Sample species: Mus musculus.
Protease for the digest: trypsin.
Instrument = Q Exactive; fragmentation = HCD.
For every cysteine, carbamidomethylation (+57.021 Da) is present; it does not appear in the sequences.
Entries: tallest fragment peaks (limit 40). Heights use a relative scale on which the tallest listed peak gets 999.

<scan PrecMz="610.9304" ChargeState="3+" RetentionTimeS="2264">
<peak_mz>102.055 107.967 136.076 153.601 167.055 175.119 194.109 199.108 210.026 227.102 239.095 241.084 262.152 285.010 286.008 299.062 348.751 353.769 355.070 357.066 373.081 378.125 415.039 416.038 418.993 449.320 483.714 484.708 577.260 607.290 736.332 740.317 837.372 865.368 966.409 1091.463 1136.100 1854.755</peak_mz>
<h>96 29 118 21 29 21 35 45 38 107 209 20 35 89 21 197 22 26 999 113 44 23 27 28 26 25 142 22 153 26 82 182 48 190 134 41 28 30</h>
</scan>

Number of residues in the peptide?
It has 15 residues.

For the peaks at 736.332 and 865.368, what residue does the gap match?
The spacing comes out at 129.036. That corresponds to glutamate (E), residue mass 129.043.

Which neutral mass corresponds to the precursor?
Mass (neutral) 1829.769 Da, computed as (m/z − 1.00728) × 3.

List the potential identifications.
YRASEEEPEYGEESR, 99%

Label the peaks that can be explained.
102.055: immonium E
136.076: immonium Y
175.119: y1
262.152: y2
483.714: y8++
577.260: y5
607.290: b5
736.332: b6
740.317: y6
837.372: a7
865.368: b7
966.409: y8
1091.463: b9

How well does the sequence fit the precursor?
The computed m/z is 610.9307; the error is therefore -0.6 ppm.

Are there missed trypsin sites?
missed=1; after R2.

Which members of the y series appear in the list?
y1, y2, y5, y6 and y8.

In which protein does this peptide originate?
Secretogranin-1 (Chgb, P16014), residues 339 to 353.